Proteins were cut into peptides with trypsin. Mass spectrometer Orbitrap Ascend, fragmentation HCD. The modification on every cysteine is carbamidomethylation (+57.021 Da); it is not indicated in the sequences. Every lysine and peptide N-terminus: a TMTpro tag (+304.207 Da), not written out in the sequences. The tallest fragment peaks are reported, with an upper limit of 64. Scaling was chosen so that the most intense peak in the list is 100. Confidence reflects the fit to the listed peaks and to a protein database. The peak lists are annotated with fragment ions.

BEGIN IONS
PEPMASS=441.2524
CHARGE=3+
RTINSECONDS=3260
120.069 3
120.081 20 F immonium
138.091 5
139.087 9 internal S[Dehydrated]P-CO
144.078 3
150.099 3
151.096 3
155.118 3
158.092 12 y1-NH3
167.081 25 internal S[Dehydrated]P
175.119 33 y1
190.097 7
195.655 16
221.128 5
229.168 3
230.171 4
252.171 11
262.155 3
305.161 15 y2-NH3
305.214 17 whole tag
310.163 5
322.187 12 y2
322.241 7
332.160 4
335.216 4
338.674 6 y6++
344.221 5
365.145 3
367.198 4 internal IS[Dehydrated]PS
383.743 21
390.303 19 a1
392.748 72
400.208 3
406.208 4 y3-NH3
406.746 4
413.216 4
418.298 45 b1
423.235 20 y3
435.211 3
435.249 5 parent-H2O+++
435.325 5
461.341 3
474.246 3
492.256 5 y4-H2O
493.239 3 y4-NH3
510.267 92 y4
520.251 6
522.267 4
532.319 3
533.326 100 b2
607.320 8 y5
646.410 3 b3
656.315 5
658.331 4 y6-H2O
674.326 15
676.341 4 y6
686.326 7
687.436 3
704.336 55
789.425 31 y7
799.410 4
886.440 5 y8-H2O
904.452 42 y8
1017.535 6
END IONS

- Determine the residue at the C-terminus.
  R (arginine).

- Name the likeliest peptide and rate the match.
  IDIS[Dehydrated]PSTFR
Confidence: 0.90

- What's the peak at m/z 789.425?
  The annotation at m/z 789.425 is y7, which stands for the last 7 residues (ISPSTFR), charge 1+.